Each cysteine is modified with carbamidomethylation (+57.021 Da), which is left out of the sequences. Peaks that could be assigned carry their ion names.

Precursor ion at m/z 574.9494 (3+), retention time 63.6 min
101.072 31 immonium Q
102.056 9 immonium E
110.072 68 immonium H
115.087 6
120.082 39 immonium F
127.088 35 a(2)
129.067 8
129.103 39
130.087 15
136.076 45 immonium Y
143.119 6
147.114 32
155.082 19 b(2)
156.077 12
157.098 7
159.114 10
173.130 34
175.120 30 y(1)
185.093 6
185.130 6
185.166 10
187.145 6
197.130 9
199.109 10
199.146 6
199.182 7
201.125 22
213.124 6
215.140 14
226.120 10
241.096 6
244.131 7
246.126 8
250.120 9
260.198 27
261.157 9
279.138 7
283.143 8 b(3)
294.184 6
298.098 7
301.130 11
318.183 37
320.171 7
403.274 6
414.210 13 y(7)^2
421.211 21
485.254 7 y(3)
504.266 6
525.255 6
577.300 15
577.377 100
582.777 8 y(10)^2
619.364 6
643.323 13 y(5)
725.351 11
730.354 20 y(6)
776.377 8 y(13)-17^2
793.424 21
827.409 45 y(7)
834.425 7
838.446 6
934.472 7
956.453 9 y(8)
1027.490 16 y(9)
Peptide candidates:
* GPQLYHAEPSGTFYR [99%]
Formula: C79H111N21O23
Mass error: +5.9 ppm
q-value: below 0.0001
Source protein: Proteasome subunit alpha type (PUP2, Q59PZ1)
Taxon: Candida albicans
Observed mass: 1721.826 Da

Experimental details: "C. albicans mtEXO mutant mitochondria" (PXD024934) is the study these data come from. The sample was prepared from Candida albicans. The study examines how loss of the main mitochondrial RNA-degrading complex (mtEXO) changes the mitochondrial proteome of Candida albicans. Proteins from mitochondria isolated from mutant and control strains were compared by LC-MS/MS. Recorded for this sample: material: isolated mitochondria; extract: FASP trypsin digest. Protease used: trypsin. These are HCD spectra acquired on LTQ Orbitrap Elite.